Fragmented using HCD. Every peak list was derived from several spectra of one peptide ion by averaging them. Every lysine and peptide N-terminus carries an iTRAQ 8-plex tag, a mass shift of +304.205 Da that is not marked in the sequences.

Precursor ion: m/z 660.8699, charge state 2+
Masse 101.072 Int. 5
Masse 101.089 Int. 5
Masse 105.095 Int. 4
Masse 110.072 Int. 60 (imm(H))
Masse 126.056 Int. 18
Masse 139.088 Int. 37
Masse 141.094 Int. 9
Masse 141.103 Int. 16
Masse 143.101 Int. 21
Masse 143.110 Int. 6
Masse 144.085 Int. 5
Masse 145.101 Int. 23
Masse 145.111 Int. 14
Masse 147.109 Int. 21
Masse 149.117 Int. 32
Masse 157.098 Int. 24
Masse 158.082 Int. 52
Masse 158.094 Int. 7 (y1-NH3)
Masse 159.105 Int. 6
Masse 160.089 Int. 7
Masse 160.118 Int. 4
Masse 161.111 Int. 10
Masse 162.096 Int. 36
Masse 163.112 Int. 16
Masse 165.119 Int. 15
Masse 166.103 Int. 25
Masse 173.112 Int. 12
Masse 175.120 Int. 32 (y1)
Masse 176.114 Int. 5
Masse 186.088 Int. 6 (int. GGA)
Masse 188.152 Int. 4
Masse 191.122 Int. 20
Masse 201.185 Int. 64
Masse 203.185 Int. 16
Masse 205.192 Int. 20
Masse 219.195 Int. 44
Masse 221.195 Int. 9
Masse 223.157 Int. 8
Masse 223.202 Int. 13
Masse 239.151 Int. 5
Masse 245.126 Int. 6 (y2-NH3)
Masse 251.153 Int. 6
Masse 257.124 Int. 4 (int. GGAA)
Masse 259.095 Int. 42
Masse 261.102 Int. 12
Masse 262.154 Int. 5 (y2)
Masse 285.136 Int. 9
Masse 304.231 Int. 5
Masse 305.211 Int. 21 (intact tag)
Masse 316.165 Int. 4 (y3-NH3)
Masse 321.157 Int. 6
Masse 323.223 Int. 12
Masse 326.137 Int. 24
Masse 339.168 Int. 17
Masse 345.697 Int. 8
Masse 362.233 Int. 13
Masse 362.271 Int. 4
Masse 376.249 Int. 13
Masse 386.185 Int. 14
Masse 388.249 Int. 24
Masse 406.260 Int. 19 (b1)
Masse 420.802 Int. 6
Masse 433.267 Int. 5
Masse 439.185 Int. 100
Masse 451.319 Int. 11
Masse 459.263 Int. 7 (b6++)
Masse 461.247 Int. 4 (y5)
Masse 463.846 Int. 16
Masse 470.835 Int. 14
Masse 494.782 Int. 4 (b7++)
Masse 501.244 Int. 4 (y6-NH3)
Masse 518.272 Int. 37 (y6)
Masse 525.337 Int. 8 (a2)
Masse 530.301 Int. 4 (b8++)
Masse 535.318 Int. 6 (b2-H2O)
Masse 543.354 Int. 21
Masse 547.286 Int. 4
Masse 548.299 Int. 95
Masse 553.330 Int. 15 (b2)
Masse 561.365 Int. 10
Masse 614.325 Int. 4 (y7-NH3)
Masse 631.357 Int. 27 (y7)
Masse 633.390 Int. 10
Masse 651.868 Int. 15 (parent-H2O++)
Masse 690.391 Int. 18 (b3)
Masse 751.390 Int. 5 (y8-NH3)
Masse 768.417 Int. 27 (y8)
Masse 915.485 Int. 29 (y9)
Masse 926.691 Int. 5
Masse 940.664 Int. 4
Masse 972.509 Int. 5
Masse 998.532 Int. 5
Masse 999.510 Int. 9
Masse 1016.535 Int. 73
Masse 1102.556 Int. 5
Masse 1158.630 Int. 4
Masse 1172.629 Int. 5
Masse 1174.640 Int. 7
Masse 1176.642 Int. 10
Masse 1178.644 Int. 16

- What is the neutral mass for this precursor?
  The calculation (m/z − 1.00728) × 2 returns 1319.725 Da.

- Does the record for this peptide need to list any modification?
  None.

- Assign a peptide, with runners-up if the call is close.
  TFHIGGAASR
Confidence: confident, 99%

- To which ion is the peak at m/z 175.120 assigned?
  m/z 175.120 corresponds to y1, i.e. the last residue (R), charge 1+.

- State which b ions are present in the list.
  b1, b2, b3, b6, b7 and b8.